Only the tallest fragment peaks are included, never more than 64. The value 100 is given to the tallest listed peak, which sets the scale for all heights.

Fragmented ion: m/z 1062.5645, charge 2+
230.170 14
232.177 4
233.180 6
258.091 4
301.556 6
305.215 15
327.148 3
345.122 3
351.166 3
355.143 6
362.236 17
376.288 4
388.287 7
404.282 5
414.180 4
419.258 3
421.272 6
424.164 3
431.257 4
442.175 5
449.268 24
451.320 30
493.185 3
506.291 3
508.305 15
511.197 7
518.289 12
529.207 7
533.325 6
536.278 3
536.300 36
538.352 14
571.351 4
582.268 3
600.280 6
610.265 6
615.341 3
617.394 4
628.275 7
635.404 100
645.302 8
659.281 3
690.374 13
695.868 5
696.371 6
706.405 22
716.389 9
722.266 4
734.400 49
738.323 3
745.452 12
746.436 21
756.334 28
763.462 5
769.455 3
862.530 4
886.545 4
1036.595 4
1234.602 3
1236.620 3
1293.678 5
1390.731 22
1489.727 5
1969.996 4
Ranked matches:
1. [TMTpro]-GSSPTPPC[Carbamidomethyl]SSVQPSK[TMTpro] 99%
Mods: a TMTpro tag on the N-terminus, carbamidomethylation on C8 and a TMTpro tag on K15
Error: -1.6 ppm
Matched intensity: 73%
Cleavages seen: 11 of 14
Measured neutral mass: 2123.114 Da
Peak identities: y1 (451.320), y2 (538.352), y3 (635.404), y4 (763.462), y5 (862.530), y7 (1036.595), y9 (1293.678), y10 (1390.731), y10++ (695.868), b1 (362.236), b2 (449.268), b3 (536.300), b5 (734.400), b12 (1489.727), y3-H2O (617.394), y4-H2O (745.452), y4-NH3 (746.436), b2-H2O (431.257), b3-H2O (518.289), b4-H2O (615.341), b5-H2O (716.389), a2 (421.272), a3 (508.305), a5 (706.405), internal PC[Carbamidomethyl] (258.091), internal PC[Carbamidomethyl]S (345.122), internal PPC[Carbamidomethyl] (355.143), internal PPC[Carbamidomethyl]S (442.175), internal PPC[Carbamidomethyl]SS (529.207), internal PPC[Carbamidomethyl]SSV (628.275), internal PC[Carbamidomethyl]SSVQ (659.281), whole tag (305.215), y10++ iso1 (696.371)

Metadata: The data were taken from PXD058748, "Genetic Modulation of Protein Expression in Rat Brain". Organism of origin: Rattus norvegicus. Recorded for this sample: material: whole brain. Protein cleavage by trypsin. Instrument: Orbitrap Fusion; fragmentation: HCD.